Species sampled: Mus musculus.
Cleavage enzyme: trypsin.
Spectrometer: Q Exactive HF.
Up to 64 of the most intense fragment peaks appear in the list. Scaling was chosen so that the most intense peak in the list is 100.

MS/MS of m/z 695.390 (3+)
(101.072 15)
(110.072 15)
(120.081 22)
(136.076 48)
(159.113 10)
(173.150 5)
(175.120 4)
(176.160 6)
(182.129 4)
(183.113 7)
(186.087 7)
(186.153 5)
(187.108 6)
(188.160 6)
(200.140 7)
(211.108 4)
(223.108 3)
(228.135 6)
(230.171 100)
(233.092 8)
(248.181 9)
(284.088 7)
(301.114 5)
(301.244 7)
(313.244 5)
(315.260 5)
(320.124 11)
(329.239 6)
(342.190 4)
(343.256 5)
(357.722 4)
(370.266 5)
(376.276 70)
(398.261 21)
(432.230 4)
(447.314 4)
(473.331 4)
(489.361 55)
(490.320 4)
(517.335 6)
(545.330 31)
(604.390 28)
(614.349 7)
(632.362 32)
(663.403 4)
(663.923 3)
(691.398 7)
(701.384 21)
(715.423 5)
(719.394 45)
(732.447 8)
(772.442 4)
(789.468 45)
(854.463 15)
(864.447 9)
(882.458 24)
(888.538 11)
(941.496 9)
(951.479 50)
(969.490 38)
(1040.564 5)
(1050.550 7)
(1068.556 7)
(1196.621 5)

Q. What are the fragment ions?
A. imm. Q at 101.072; imm. F at 120.081; imm. Y at 136.076; int SV-28 at 159.113; int GQ at 186.087; int SV at 187.108; int VQ-28 at 200.140; int VQ at 228.135; intact tag at 230.171; int GQD at 301.114; y4-18^2+ at 357.722; a2 at 370.266; y1 at 376.276; b2 at 398.261; y2 at 489.361; a3 at 517.335; b3 at 545.330; y3 at 604.390; b4-18 at 614.349; b4 at 632.362; a5 at 691.398; b5-18 at 701.384; y4-17 at 715.423; b5 at 719.394; y4 at 732.447; y5-17 at 772.442; y5 at 789.468; a6 at 854.463; b6-18 at 864.447; b6 at 882.458; y6 at 888.538; a7 at 941.496; b7-18 at 951.479; b7 at 969.490; a8 at 1040.564; b8-18 at 1050.550; b8 at 1068.556; b9 at 1196.621

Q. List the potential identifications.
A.
* [TMT6plex]-PAFSSYSVQVGQDLK[TMT6plex] (confidence 0.99)

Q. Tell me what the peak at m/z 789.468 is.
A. The peak at m/z 789.468 is assigned to y5, which represents the last 5 residues (GQDLK), charge 1+.

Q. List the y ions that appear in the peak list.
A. y1, y2, y3, y4, y5 and y6.